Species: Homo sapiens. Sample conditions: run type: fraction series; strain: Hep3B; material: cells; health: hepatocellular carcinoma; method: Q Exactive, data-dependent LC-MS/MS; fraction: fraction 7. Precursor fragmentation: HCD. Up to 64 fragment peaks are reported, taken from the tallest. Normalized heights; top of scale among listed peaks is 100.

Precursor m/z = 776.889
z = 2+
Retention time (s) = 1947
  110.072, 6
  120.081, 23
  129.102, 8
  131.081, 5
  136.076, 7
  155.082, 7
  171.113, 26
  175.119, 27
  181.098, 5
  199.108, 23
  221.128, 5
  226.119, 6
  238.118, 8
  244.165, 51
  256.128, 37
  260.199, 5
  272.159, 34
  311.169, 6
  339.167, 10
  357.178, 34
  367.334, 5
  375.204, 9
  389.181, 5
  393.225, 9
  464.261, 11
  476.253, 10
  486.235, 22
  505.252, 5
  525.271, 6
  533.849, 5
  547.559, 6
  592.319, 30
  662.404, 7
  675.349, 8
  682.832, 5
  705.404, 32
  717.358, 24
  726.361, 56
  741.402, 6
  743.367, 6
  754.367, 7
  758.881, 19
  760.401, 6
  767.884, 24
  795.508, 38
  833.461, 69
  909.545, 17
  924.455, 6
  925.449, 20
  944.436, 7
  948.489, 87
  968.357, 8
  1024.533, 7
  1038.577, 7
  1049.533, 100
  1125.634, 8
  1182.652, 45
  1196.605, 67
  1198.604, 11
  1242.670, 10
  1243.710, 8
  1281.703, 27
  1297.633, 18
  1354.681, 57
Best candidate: TPGTFTN[Deamidated]QIQAAFR
Match confidence: high
Lower-ranked matches: none in contention
Modifications: deamidation on N7
Monoisotopic mass: 1551.7682 Da
Matched intensity: 63%
Species: Homo sapiens
Neutral mass: 1551.763 Da
Order not fixed by the main ion series: A12-F13
Peaks accounted for: immonium F (120.08) | internal-PG (155.08) | a2 (171.11) | y1 (175.12) | b2-H2O (181.10) | b2 (199.11) | b3-H2O (238.12) | b3 (256.13) | b4-H2O (339.17) | b4 (357.18) | y3 (393.23) | y4 (464.26) | b5-H2O (486.24) | y9++ (525.27) | y5 (592.32) | y6 (705.40) | y13-H2O++ (717.36) | y13++ (726.36) | prec-H2O++ (767.88) | y7 (833.46) | b9-NH3 (944.44) | y8 (948.49) | y9 (1049.53) | y10 (1196.61) | y12 (1354.68)